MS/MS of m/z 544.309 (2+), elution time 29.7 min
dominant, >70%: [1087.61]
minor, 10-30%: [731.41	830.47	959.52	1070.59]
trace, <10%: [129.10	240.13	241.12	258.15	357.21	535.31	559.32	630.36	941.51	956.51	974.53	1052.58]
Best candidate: KEVTAAREAL [secure]
Chemical formula: C46H82N14O16 | Matched intensity: 89% | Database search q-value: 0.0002 | Source protein: Pre-mRNA-processing factor 19 (PRPF19, Q9UMS4) | Organism: Homo sapiens | Observed mass: 1086.603 Da | Stretches of unproven order: A6-A9
Ions assigned: 240.13 b2-H2O, 241.12 b2-NH3, 258.15 b2, 357.21 b3, 535.31 parent-H2O(2+), 559.32 y5, 630.36 y6, 731.41 y7, 830.47 y8, 941.51 y9-H2O, 956.51 b9, 959.52 y9, 1087.61 parent

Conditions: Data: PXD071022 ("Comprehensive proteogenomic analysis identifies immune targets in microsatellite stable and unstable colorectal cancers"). The sample comes from Homo sapiens. The sample: material: primary tumor tissue (large intestine); clinical group: colorectal adenocarcinoma; extract: HLA class I peptides (W6/32 immunoprecipitation). Enzyme: none (no digestion step). Spectrometer: Orbitrap Ascend.